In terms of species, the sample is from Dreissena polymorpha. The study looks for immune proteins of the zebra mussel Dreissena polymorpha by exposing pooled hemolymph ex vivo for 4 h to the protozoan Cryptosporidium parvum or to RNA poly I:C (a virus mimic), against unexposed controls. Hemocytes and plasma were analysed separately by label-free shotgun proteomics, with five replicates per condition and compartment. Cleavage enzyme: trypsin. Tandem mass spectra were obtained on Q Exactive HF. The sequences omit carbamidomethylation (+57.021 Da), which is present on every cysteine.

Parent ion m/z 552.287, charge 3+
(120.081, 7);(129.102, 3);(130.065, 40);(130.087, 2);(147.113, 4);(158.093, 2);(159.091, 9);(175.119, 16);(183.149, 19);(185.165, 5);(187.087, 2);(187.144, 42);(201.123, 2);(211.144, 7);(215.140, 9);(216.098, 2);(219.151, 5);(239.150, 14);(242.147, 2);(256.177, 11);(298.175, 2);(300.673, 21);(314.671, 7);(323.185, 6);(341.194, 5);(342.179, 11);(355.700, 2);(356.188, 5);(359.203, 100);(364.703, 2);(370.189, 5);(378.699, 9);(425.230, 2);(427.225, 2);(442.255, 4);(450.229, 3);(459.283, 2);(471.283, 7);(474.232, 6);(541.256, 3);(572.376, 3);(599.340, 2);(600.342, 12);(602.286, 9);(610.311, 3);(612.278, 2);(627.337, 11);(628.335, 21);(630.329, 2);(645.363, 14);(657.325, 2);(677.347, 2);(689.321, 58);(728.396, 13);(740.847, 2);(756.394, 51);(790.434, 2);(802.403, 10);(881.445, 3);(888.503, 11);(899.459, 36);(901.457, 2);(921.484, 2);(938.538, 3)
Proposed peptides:
- VRWWQPLSQDPSR, secure, 99%
PTMs: none
Chemical formula: C75H111N23O20
Calculated monoisotopic mass: 1653.8376 Da
Matched intensity: 67%
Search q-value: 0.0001
Neutral mass: 1653.839 Da
Annotation: 359.203 y3, 689.321 y6, 756.394 b5, 899.459 y8, 628.335 b4, 183.149 int. PL-CO, 175.119 y1, 239.150 b2-NH3, 728.396 a5, 600.342 a4, 342.179 y3-NH3, 256.177 b2, 802.403 y7, 602.286 y5, 378.699 b5++, 159.091 imm. W, 211.144 int. PL, 314.671 b4++, 120.081 b2-NH3++, 474.232 y4, 341.194 y3-H2O, 370.189 b5-NH3++, 442.255 b3, 450.229 y8++, 881.445 y8-H2O, 657.325 int. RWWQ, 425.230 b3-NH3, 427.225 b6++, 216.098 int. SQ, 201.123 int. LS, 158.093 y1-NH3, 298.175 int. PLS